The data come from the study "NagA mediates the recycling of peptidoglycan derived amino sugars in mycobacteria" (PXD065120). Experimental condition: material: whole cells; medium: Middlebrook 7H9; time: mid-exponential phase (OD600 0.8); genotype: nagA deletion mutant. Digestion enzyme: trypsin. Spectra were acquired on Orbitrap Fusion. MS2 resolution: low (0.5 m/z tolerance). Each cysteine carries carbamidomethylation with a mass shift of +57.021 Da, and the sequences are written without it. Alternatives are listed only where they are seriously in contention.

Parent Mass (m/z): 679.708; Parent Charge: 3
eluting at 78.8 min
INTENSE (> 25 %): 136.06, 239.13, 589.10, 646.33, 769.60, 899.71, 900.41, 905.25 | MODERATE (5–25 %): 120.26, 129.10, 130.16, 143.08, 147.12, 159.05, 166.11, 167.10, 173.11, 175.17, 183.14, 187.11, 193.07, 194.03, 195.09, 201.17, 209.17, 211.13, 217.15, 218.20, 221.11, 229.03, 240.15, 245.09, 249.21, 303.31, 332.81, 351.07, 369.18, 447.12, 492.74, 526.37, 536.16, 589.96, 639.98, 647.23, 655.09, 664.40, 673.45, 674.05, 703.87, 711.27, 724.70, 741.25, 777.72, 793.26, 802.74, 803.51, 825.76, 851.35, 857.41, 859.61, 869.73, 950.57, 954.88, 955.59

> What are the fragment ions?
y1 +R	175.17
y2++ +R	166.11
y12++	655.09
y14++ +GD	741.25
y15++ +G	769.60
y17++ +SL	869.73
y18++ +A	905.25
y19++ +V	954.88
b2 +EV	229.03
b2-H2O	211.13
a2	201.17
precursor-H2O+++	674.05

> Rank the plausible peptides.
EVASLGGDVSALLPSPVNRR - 0.99

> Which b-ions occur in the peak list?
b2.

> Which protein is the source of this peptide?
Phosphopantetheine adenylyltransferase (coaD, A0QV16), residues 132 to 151.